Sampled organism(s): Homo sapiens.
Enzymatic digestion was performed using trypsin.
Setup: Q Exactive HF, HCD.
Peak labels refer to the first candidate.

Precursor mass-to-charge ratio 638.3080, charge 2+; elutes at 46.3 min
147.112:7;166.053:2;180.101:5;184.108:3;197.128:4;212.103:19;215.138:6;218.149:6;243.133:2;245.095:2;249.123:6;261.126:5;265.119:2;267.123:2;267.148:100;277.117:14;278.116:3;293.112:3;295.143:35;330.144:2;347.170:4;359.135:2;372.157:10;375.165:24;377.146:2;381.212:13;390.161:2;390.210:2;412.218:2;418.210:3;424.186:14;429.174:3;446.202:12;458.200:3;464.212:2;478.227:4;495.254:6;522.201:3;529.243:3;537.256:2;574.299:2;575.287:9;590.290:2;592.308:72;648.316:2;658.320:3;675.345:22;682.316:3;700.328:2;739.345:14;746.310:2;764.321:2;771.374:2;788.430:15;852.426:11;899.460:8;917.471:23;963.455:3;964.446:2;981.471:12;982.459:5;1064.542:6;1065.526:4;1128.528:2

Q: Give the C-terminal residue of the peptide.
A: Lysine, symbol K.

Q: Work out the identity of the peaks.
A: 147.112 y1; 218.149 y2; 381.212 y3; 495.254 y4; 592.308 y5; 739.345 y6; 852.426 y7; 981.471 y8; 1128.528 y9; 295.143 b2; 424.186 b3; 478.227 y4-NH3; 675.345 y6-CH4SO; 788.430 y7-CH4SO; 917.471 y8-CH4SO; 963.455 y8-H2O; 964.446 y8-NH3; 1064.542 y9-CH4SO; 267.148 a2; 184.108 internal PN-CO; 212.103 internal PN; 215.138 internal EI-CO; 243.133 internal EI; 245.095 internal M[Oxidation]P; 249.123 internal FE-CO; 261.126 internal IM[Oxidation]; 277.117 internal FE; 359.135 internal M[Oxidation]PN; 375.165 internal PNY; 446.202 internal PNYA; 522.201 internal M[Oxidation]PNY

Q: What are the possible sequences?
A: FFEIM[Oxidation]PNYAK - firm, 99%